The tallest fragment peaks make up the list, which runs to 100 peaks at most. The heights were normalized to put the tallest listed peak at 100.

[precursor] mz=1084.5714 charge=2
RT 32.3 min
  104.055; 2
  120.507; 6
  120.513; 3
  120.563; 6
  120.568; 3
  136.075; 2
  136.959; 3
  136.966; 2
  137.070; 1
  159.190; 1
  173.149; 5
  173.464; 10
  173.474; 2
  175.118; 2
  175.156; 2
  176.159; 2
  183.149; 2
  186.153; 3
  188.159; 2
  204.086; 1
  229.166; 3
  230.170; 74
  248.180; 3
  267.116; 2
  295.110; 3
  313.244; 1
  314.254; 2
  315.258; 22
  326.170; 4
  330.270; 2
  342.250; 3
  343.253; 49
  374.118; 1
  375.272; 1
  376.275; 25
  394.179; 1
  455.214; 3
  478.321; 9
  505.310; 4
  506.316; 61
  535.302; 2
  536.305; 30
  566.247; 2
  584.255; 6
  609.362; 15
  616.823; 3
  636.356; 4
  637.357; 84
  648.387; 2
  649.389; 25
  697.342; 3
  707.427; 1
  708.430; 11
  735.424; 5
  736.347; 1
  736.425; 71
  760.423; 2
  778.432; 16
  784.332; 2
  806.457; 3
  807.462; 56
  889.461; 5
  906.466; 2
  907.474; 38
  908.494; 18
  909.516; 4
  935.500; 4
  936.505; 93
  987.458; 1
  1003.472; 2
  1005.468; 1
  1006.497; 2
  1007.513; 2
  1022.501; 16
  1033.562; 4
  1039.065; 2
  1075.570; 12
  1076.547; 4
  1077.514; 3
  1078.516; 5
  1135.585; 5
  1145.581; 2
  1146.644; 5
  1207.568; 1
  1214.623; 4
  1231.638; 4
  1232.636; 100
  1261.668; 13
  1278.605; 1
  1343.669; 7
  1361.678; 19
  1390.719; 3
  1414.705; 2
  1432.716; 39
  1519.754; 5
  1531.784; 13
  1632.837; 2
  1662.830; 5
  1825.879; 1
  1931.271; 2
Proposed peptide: (tmt)-LYMVAEPLDEELC(cam)K(tmt) (confidence 99%)
Modified residues: a TMT 6/10/11-plex tag on the N-terminus, carbamidomethylation on C13 and a TMT 6/10/11-plex tag on K14
Precursor mass error: -1.3 ppm
Bond coverage: 13 of 13
Protein: Elongation factor 2 (CTHT_0033570, G0S5T7)
Protein positions: 588-601
Species: Chaetomium thermophilum
Neutral mass: 2167.128 Da
Order taken from the database: none
Fragment ions:
136.075 → imm(Y)
230.170 → intact tag
267.116 → int YM-CO
295.110 → int YM
315.258 → a1
326.170 → int PLD
343.253 → b1
374.118 → int DEE
376.275 → y1
394.179 → int YMV
455.214 → int EPLD
478.321 → a2
506.316 → b2
536.305 → y2
584.255 → int PLDEE
609.362 → a3
616.823 → y8++
637.357 → b3
649.389 → y3
697.342 → int PLDEEL
708.430 → a4
736.425 → b4
760.423 → y4-H2O
778.432 → y4
807.462 → b5
889.461 → y5-H2O
907.474 → y5
936.505 → b6
1005.468 → y6-NH3
1022.501 → y6
1033.562 → b7
1075.570 → p-H2O++
1135.585 → y7
1146.644 → b8
1214.623 → y8-H2O
1232.636 → y8
1261.668 → b9
1343.669 → y9-H2O
1361.678 → y9
1390.719 → b10
1414.705 → y10-H2O
1432.716 → y10
1519.754 → b11
1531.784 → y11
1632.837 → b12
1662.830 → y12
1825.879 → y13

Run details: The sample under study is from Thermochaetoides thermophila. Proteins were proteolysed with trypsin. Instrument: Q Exactive Plus, HCD.